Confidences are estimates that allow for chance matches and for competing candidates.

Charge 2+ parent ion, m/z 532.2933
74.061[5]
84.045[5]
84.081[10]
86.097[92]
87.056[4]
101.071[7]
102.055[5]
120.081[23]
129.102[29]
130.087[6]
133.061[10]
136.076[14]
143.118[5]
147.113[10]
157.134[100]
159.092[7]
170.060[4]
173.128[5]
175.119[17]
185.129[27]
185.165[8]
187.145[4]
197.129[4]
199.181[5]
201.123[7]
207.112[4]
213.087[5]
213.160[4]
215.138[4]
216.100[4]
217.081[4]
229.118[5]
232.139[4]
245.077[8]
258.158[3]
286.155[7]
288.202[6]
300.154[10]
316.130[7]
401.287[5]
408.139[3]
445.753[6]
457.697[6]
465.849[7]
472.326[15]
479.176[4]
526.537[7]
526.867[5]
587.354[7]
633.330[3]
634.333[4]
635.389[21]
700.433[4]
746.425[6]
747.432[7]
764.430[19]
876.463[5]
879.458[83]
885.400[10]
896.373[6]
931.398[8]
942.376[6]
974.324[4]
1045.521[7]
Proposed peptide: AIDEYAILR
Confidence: 0.99
Intensity explained: 61%
Cleavages seen: 7 of 8
Observed mass: 1062.572 Da
Assignments:
| m/z | ion |
|---|---|
| 84.05 | imm. E-H2O |
| 86.10 | imm. L/I |
| 102.06 | imm. E |
| 136.08 | imm. Y |
| 157.13 | a2 |
| 175.12 | y1 |
| 185.13 | b2 |
| 201.12 | int ID-CO |
| 217.08 | int DE-CO |
| 229.12 | int ID |
| 245.08 | int DE |
| 288.20 | y2 |
| 300.15 | b3 |
| 401.29 | y3 |
| 408.14 | int DEY |
| 472.33 | y4 |
| 479.18 | int DEYA |
| 635.39 | y5 |
| 746.43 | y6-H2O |
| 764.43 | y6 |
| 879.46 | y7 |

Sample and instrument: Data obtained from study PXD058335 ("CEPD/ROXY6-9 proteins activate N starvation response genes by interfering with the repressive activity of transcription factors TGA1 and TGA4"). Organism: Arabidopsis thaliana. Sample details: strain: Col-0; material: root; treatment: biotin 150 µM, 1 h; extract: streptavidin pull-down of biotinylated proteins. Enzyme: trypsin. Instrument: Q Exactive HF. Fragment peaks have been charge-reduced to 1+ wherever their charge could be determined.